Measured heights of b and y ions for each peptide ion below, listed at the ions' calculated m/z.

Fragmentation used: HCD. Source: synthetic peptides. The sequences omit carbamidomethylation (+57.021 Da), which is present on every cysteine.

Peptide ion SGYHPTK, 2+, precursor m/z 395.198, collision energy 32
145.061 17 b2
147.113 34 y1
241.640 9 y4^2
248.160 27 y2
308.124 1 b3
323.171 9 y5^2
345.213 100 y3
351.682 16 y6^2
445.183 24 b4
482.272 18 y4
542.236 2 b5
643.283 3 b6
645.336 11 y5
702.357 19 y6

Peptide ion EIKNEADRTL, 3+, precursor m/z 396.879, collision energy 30
132.102 4 y1
233.150 4 y2
389.251 25 y3
473.751 8 y8^2
504.278 100 y4
575.315 23 y5
614.314 1 b5
704.357 3 y6
818.400 5 y7

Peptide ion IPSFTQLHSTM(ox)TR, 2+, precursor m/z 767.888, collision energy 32
175.119 11 y1
211.144 5 b2
276.167 3 y2
298.176 5 b3
524.250 4 y4
545.769 6 y9^2
611.282 24 y5
619.303 13 y10^2
662.819 12 y11^2
674.351 14 b6
711.346 100 y12^2
748.341 39 y6
861.425 19 y7
924.494 4 b8
989.483 11 y8
1090.531 14 y9
1324.631 17 y11

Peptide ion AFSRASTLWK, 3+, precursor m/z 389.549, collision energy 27
147.113 19 y1
219.113 6 b2
333.192 16 y2
431.251 2 y7^2
446.276 3 y3
474.767 100 y8^2
547.324 2 y4
548.301 60 y9^2
634.356 1 y5
705.393 2 y6
721.363 1 b7